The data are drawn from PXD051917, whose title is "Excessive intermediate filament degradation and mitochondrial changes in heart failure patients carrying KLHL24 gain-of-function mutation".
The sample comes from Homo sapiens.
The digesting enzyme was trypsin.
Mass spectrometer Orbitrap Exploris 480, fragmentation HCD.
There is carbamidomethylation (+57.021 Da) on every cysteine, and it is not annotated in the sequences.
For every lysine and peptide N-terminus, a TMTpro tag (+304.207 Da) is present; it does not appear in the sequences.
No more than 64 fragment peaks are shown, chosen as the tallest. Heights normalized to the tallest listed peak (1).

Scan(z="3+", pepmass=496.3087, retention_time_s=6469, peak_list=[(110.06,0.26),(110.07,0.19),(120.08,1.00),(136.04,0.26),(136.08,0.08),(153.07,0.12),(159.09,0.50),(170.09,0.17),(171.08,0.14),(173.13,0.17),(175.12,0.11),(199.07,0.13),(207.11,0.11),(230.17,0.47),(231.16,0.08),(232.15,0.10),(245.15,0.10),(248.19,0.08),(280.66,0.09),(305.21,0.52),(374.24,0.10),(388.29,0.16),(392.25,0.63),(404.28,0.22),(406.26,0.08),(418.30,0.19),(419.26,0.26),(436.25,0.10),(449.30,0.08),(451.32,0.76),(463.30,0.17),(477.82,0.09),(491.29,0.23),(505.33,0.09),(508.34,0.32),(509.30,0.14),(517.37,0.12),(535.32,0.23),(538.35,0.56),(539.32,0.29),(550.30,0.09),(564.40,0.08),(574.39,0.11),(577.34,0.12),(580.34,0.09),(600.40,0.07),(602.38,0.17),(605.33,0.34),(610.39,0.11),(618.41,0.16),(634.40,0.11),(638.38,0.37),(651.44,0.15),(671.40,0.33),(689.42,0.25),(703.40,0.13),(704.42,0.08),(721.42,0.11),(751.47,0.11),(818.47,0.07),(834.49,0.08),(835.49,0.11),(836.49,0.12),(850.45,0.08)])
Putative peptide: SPISFLSK [firm]
Mods: only the fixed ones | Precursor error: -0.6 ppm | Intensity explained: 36% | Bond coverage: 6 of 7 | From protein: [F-actin]-monooxygenase MICAL3 (MICAL3, Q7RTP6) | Position in protein: 649-656 | Organism: Homo sapiens | Residues whose order the peaks leave open: P2-I3
Matched peaks: 120.08: immonium F, 451.32: y1, 392.25: b1, 538.35: y2, 305.21: tag ion, 671.40: b4-H2O, 689.42: b4, 602.38: b3, 651.44: y3, 836.49: b5, 574.39: a3, 818.47: b5-H2O